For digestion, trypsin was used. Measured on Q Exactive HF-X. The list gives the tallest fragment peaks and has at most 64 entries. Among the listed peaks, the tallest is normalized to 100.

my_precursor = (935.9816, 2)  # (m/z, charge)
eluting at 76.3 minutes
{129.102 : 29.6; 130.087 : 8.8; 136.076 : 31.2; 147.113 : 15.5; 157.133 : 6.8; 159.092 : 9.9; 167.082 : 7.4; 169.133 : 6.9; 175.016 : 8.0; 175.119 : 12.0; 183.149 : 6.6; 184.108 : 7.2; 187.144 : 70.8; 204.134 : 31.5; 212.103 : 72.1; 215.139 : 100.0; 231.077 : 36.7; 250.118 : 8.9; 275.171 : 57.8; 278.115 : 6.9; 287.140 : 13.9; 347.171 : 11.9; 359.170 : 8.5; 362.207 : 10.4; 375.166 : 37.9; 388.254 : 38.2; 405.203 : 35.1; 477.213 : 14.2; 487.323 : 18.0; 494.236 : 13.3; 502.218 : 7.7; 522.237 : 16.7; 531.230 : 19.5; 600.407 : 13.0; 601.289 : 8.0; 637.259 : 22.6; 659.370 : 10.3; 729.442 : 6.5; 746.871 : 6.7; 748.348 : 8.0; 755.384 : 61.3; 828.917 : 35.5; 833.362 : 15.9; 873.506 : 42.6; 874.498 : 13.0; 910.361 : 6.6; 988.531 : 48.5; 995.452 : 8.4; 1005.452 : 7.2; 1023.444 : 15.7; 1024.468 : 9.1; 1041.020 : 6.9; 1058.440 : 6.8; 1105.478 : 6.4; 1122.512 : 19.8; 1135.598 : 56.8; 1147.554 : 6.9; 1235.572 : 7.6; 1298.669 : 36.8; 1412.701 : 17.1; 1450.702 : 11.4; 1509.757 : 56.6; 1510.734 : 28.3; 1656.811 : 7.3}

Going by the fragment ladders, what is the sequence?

For the precursor at m/z 935.9816 in charge state 2+, the neutral mass is 1869.949 Da.

The y ions, taken from the C-terminus, build up from water plus a proton (19.018):
y1 147.113: +128.095 = K
y2 204.134: +57.021 = G
y3 275.171: +71.037 = A
y4 388.254: +113.083 = L/I
y5 487.323: +99.069 = V
y6 600.407: +113.084 = L/I
y? 873.506: +273.099 = a mass that would fit S + W
y? 988.531: +115.025 = possibly D
y? 1135.598: +147.067 = F
y? 1298.669: +163.071 = Y
y? 1412.701: +114.032 = N
y? 1509.757: +97.056 = P
y? 1656.811: +147.054 = F
End of the y ladder to MH+: 214.14 = a mass that would fit L/I + T

b series | from N-terminus | start H+ (1.007):
b2 215.139: +214.132 = a mass that would fit L/I + T
b3 362.207: +147.068 = F

Sequence with mass gaps: [214.132]FPNYF[115.025][273.099]LVLAGK. Each L may be isoleucine.

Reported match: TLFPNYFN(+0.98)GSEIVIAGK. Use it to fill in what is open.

TL weighs 214.132, for the gap of 214.132.
N(+0.98) weighs 115.027, for the gap of 115.025.
GSE weighs 273.096, for the gap of 273.099.
Total: 1869.951 Da calculated, 1869.949 Da from the precursor.

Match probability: 98%
Peak assignments:
215.139 b2
212.103 internal PN
187.144 a2
755.384 y14++
275.171 y3
1135.598 y11
1509.757 y14
988.531 y10
873.506 y9
388.254 y4
375.166 internal PNY
1298.669 y12
828.917 y15++
204.134 y2
136.076 imm. Y
129.102 y1-H2O
637.259 internal PNYFN(+0.98)
487.323 y5
1412.701 y13
522.237 internal FPNY
147.113 y1
600.407 y6
362.207 b3
250.118 internal NY-CO
130.087 y1-NH3
359.170 internal FPN
1656.811 y15
184.108 internal PN-CO
278.115 internal NY
746.871 y14-NH3++